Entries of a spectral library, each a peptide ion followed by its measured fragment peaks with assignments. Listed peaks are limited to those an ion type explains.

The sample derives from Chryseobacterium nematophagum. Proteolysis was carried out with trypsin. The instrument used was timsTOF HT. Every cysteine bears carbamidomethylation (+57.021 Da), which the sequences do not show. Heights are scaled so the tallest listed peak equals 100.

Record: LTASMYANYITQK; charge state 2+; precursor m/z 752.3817
268.169	16	b3-H2O
349.153	14	int(YAN)
359.193	10	y3-NH3
373.206	21	b4
376.217	33	y3
410.221	14	y7-H2O²⁺
489.303	43	y4
492.255	10	y8-NH3²⁺
500.762	14	y8²⁺
504.250	20	b5
636.309	11	y11-H2O²⁺
649.310	14	b6-H2O
652.366	53	y5
766.413	29	y6
837.446	100	y7
1000.513	94	y8
1015.460	22	b9
1131.554	74	y9
1200.569	10	y10-H2O
1218.585	70	y10
1289.617	44	y11
1372.649	39	y12-H2O
Reliability: confident